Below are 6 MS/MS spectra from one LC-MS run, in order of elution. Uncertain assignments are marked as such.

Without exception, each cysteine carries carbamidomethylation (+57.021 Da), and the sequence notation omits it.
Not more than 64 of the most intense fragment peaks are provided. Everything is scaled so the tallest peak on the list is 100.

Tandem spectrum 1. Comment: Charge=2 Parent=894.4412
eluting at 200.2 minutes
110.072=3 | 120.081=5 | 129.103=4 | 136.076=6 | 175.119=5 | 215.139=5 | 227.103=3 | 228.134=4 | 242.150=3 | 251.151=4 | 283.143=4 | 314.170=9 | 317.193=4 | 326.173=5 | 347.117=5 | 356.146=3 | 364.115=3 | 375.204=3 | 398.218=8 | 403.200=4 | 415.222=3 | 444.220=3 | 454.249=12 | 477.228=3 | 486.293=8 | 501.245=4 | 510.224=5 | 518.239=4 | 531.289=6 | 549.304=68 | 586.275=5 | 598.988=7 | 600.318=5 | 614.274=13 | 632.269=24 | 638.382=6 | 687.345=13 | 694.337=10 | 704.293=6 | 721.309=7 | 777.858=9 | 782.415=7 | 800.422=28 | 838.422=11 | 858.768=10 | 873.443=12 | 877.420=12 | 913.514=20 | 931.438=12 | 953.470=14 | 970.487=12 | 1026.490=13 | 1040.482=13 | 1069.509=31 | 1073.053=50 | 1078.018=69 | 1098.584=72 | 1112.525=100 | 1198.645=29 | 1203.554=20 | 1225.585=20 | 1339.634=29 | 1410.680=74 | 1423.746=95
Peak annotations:
Imm-Y	136.076
y1	175.119
internal PEV	326.173
b3	364.115
y3	501.245
y4	600.318
y5	687.345
y6-H2O	782.415
y6	800.422
y7	913.514
y9	1098.584
y12	1423.746
Top hit: TM(ox)DPEVNAILSVYYR selected as M+1
Estimated confidence: confident
PTMs: oxidation on M2
Monoisotopic mass: 1785.8607 Da
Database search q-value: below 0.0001
Observed mass: 1786.868 Da (M+1 peak)

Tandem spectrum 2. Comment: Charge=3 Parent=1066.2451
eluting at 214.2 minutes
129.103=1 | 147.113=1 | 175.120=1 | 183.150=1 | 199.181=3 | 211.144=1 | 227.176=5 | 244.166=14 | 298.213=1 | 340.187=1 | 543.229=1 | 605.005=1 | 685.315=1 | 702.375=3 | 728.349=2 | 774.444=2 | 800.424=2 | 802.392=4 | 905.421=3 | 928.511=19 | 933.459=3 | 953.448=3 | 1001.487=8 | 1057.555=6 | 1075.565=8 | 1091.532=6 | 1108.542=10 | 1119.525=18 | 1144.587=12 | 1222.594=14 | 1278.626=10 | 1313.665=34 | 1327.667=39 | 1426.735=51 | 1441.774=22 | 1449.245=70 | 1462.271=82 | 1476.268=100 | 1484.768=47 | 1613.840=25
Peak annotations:
y1-H2O	129.103
y1	147.113
internal PI-CO	183.150
a2	199.181
internal PI	211.144
b2	227.176
y2	244.166
b3	298.213
internal PIE	340.187
b23(2+)	1222.594
b27(2+)	1426.735
y27(2+)	1449.245
b28(2+)	1476.268
y28(2+)	1484.768
b15	1613.840
Top hit: LLAPIETLVYRGDGDSGEQSEGRPVVLVPK selected as M+2
Estimated confidence: tentative
Observed mass: 3195.713 Da (M+2 peak)

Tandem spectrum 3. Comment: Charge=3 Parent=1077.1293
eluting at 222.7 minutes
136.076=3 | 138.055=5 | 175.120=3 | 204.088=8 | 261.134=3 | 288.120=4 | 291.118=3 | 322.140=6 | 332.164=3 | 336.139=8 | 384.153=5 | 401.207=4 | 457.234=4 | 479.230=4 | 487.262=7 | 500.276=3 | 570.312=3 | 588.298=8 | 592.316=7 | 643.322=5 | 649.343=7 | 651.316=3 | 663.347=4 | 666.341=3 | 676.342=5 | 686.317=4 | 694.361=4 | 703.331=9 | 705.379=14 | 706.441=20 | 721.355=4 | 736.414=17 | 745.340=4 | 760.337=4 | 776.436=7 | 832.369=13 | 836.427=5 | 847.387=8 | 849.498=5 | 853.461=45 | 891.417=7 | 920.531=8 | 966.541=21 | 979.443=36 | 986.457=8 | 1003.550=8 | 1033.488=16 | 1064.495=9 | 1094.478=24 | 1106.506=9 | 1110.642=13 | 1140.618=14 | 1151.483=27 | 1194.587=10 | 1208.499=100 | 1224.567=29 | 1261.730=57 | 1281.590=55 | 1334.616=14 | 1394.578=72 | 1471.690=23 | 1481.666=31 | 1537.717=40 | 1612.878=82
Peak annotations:
y1	175.120
b3	336.139
internal GDPN	384.153
y4	588.298
y5	703.331
y12-H2O(2+)	745.340
y6	832.369
y7	979.443
y8	1094.478
y9	1151.483
y10	1208.499
y11	1394.578
Top hit: GFMIQTGDPNGDGTGGESIWGGDFEDEFHR selected as M+1
Estimated confidence: leaning
Lower-ranked matches: GFMIQTGDPN(deam)GDGTGGESIWGGDFEDEFHR, doubtful
The extra dalton could be deamidation or an isotope peak.
Observed mass: 3228.366 Da (M+1 peak)

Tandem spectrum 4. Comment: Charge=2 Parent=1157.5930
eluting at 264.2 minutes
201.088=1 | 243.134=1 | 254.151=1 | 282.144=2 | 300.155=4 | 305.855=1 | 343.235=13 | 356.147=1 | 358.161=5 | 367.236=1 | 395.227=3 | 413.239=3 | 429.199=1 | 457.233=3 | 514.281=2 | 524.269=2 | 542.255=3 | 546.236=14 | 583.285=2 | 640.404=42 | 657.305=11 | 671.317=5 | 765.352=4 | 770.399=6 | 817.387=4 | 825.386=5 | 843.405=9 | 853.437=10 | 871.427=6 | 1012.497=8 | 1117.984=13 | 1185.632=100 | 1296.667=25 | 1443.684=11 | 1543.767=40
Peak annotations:
b2	201.088
internal IE	243.134
b3-H2O	282.144
b3	300.155
y3	343.235
internal IED	358.161
b4-H2O	395.227
b4	413.239
internal VIED	457.233
b5-H2O	524.269
internal PWFD	546.236
y6	640.404
b6	657.305
b7	770.399
b8-H2O	853.437
b8	871.427
y10	1185.632
y11-NH3	1296.667
y13	1543.767
Top hit: EAVIEDITEQPWFDPSIPVK selected as M+1
Estimated confidence: fairly confident
PTMs: none
Monoisotopic mass: 2312.1576 Da
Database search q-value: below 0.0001
Observed mass: 2313.171 Da (M+1 peak)

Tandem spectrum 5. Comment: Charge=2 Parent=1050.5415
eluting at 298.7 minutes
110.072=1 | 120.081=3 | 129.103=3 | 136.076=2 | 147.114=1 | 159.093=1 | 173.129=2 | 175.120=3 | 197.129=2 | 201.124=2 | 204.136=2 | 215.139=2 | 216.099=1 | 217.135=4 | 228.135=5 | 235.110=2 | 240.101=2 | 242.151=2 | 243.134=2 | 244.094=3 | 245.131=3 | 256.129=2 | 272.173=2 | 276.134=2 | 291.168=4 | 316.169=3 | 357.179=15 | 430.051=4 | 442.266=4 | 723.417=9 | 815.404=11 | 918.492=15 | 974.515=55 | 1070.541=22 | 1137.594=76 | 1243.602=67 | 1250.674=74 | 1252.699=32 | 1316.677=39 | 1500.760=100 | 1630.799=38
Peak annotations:
y1-H2O	129.103
Imm-Y	136.076
y1	147.114
internal IS-CO	173.129
internal IS	201.124
y2	204.136
internal EL-CO	215.139
internal NE-CO	216.099
b2	228.135
internal YA	235.110
internal EL	243.134
internal NE	244.094
y3	291.168
b3	357.179
y14(2+)	815.404
y9	974.515
y10	1137.594
y11	1250.674
y13	1500.760
Top hit: LNELESYLYALRDDISGK selected as M+1
Estimated confidence: confident
PTMs: none
Monoisotopic mass: 2098.0582 Da
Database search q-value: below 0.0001
Observed mass: 2099.068 Da (M+1 peak)

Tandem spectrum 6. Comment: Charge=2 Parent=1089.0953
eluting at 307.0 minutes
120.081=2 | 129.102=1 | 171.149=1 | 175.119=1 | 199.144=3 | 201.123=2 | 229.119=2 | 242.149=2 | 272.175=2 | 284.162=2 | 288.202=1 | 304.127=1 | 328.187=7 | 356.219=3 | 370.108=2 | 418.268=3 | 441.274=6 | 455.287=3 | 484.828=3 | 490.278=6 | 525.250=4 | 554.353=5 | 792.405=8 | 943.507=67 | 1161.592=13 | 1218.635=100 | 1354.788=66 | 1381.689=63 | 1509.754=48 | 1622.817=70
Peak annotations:
Imm-F	120.081
a2	171.149
y1	175.119
b2	199.144
internal VE-CO	201.123
internal VE	229.119
internal LQ	242.149
y2	272.175
b3	328.187
internal EIL	356.219
b4	441.274
internal VEIL	455.287
y4	490.278
b5	554.353
y8	943.507
y10	1161.592
y11	1218.635
y12	1381.689
y13	1509.754
y14	1622.817
Top hit: VVEILLQYGAFPNIEAFPR selected as M+1
Estimated confidence: confident
PTMs: none
Monoisotopic mass: 2175.1728 Da
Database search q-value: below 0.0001
Observed mass: 2176.176 Da (M+1 peak)

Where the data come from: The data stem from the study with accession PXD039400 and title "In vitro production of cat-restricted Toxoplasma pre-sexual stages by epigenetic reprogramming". Organisms in this study: Homo sapiens and Toxoplasma gondii RH. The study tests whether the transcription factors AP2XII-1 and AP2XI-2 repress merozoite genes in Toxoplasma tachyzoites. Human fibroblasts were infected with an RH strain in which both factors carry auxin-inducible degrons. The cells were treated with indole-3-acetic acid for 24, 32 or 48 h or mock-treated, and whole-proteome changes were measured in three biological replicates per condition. Sample details: strain: RH AP2XII-1 mAID / AP2XI-2 mAID; material: infected human foreskin fibroblast cells; genotype: AP2XII-1 and AP2XI-2 conditional double knockdown (auxin-inducible degron); treatment: indole-3-acetic acid (AP2 depletion); time: 48 h; medium: DMEM with 10% fetal bovine serum. enzyme=trypsin. Source instrument: Q Exactive HF.